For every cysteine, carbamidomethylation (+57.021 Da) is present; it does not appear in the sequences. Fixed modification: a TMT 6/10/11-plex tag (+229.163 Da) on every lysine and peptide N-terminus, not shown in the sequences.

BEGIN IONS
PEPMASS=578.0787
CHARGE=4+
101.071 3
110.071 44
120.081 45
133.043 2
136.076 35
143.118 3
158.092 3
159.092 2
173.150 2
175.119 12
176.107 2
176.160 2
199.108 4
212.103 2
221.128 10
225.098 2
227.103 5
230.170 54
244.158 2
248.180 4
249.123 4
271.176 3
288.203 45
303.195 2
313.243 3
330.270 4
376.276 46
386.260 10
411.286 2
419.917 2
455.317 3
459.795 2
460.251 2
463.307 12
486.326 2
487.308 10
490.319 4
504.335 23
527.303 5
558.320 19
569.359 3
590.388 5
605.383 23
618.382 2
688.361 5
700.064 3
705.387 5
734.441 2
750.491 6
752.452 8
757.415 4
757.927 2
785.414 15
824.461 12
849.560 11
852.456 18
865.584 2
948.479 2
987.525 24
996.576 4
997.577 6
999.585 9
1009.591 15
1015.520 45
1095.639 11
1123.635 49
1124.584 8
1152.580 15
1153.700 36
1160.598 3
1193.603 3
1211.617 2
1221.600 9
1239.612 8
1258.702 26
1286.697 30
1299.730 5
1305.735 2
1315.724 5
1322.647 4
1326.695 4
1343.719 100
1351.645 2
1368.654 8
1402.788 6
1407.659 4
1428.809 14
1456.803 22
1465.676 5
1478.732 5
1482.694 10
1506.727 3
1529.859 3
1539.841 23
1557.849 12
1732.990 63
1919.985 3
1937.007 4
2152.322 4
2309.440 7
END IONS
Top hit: YKVCNYGLTFTQK, 0.99
Share of listed intensity explained: 49% | Source protein: Non-selective voltage-gated ion channel VDAC3 (VDAC3, Q9Y277) | Precursor neutral mass: 2308.286 Da | Stretches of unproven order: Y1-K2
Identified fragments: 376.276 (y1 +K) | 504.335 (y2 +Q) | 605.383 (y3 +T) | 303.195 (y3(2+)) | 752.452 (y4 +F) | 750.491 (b2 +YK) | 849.560 (b3 +V) | 1009.591 (b4 +C) | 1123.635 (b5 +N) | 1286.697 (b6 +Y) | 1343.719 (b7 +G) | 1456.803 (b8 +L) | 1557.849 (b9 +T) | 486.326 (y2-H2O) | 487.308 (y2-NH3) | 244.158 (y2-NH3(2+)) | 734.441 (y4-H2O) | 1326.695 (b7-NH3) | 1539.841 (b9-H2O) | 1095.639 (a5) | 1258.702 (a6) | 1315.724 (a7) | 1428.809 (a8) | 1529.859 (a9) | 101.071 (immonium Q) | 120.081 (immonium F) | 133.043 (immonium C(cam)) | 136.076 (immonium Y) | 230.170 (cleaved tag)

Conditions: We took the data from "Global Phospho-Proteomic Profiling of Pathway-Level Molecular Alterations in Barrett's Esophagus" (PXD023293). The sample is from Homo sapiens. Sample details: material: esophageal biopsy; multiplexed: Barrett's esophagus, paired adjacent normal and non-Barrett's control biopsies. Enzyme used for proteolysis: trypsin. What were the spectra measured on? Q Exactive HF-X. Fragment m/z values are singly charged equivalents where a charge could be assigned, and as recorded otherwise.